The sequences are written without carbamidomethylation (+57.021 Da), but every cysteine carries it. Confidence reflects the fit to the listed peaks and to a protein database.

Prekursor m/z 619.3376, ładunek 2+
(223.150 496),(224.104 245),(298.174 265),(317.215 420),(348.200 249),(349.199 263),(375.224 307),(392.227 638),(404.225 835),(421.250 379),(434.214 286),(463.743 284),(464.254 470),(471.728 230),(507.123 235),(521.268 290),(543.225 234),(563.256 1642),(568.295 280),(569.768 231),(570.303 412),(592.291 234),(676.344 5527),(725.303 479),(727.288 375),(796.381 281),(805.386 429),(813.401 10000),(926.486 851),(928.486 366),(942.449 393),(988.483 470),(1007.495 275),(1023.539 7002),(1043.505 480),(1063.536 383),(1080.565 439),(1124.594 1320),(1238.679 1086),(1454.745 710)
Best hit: LTPLHLEMQR (99%)
Elemental formula: C54H92N16O15S
Precursor error: -3.4 ppm
Share of listed intensity explained: 69%
Bond coverage: 7 of 9
Protein: Cell cycle and apoptosis regulator protein 2 (Ccar2, Q8VDP4)
Position in protein: 895-904
Protein's organism: Mus musculus
Peak labels: 434.214 = y3 +MQR, 563.256 = y4 +E, 676.344 = y5 +L, 813.401 = y6 +H, 926.486 = y7 +L, 463.743 = y7++, 1023.539 = y8 +P, 1124.594 = y9 +T, 796.381 = y6-NH3, 348.200 = PLH internal

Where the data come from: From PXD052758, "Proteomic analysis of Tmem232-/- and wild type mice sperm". Sample: Mus musculus. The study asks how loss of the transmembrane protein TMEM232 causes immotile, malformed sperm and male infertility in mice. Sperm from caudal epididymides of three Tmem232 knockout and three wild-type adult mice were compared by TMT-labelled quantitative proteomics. The sample: material: sperm from caudal epididymis; time: 8 weeks old; multiplexed genotypes: Tmem232 knockout and wild type. Proteins were cut into peptides with trypsin. The data come from timsTOF Pro. Note that fragments of known charge are reported as if singly charged.